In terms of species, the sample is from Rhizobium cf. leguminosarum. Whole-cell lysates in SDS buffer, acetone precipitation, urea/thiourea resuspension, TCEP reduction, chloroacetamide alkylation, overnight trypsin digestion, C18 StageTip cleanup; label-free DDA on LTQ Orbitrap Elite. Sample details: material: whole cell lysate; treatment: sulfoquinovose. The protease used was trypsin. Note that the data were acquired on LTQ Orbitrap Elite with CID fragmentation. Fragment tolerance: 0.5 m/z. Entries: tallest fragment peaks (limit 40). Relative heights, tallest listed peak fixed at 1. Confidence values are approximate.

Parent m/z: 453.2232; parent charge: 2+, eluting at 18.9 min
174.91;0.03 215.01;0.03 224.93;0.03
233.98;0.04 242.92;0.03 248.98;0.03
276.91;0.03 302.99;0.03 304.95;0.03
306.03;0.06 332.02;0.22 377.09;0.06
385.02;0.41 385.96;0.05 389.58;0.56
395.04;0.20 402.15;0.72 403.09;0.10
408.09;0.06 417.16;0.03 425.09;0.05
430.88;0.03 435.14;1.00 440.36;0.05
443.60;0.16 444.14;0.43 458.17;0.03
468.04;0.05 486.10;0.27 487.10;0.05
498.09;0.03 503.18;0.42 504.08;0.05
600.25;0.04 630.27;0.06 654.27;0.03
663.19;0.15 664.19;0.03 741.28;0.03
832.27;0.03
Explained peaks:
402.15,y4+
444.14,prec-H2O++
503.18,y5+
385.02,b3-H2O+
486.10,b4-H2O+
332.02,y6++
663.19,y6+
403.09,b3+
487.10,b4-H2O+ isotope
504.08,b4+
385.96,b3-H2O+ isotope
233.98,y2+
664.19,y6+ isotope
215.01,a2+
741.28,b7-H2O+
654.27,b6-H2O+
304.95,y3+
Rank 1: ELC(cam)TPASK (0.99)
Mods: carbamidomethylation on C3 | Calculated mass: 904.4324 Da | Precursor error: -0.6 ppm | Share of listed intensity explained: 53% | Bonds covered: 5 of 7 | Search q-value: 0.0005 | Precursor neutral mass: 904.432 Da | Stretches of unproven order: E1-L2, S7-K8